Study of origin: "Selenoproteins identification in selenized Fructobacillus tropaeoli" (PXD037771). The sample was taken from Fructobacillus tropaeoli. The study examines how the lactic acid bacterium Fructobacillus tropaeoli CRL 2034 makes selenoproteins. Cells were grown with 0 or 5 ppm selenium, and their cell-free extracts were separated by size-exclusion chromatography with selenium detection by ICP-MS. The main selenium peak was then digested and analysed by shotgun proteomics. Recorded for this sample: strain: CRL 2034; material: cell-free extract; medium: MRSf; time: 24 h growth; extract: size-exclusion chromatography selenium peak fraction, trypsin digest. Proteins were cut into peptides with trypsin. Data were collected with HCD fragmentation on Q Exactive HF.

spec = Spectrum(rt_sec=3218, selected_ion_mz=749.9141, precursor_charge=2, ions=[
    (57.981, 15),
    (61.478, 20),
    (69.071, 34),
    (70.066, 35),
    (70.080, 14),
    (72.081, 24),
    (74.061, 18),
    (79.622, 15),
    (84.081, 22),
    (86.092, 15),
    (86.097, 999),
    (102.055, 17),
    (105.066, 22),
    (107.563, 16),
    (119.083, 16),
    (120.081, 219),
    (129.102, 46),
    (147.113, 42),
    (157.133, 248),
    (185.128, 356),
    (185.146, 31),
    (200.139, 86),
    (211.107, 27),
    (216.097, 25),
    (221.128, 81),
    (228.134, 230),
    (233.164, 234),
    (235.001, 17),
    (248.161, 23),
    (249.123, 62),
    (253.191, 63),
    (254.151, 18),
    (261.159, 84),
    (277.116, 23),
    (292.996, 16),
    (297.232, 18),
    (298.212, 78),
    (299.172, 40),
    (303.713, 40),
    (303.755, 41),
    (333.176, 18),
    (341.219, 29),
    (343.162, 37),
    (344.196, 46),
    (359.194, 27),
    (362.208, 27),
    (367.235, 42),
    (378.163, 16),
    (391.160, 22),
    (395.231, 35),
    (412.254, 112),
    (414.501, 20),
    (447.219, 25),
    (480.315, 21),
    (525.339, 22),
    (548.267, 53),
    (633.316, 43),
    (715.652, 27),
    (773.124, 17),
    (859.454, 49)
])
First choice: ALINIDPTLTNADK (0.90)
Mods: none
Monoisotopic mass: 1497.8039 Da
Bonds covered: 9 of 13
Protein's organism: Fructobacillus tropaeoli
Order taken from the database: A1-L2, P7-L9, A12-D13
Peaks accounted for: 70.066 [imm P], 74.061 [imm T], 84.081 [imm K-NH3], 86.097 [imm L/I], 129.102 [y1-H2O+], 147.113 [y1+], 157.133 [a2+], 185.128 [b2+], 200.139 [internal IN-CO], 216.097 [internal TN], 228.134 [internal IN], 298.212 [b3+], 333.176 [y3+], 341.219 [internal LIN], 343.162 [internal NID], 395.231 [b4-NH3+], 412.254 [b4+], 447.219 [y4+], 525.339 [b5+], 548.267 [y5+], 859.454 [y8+]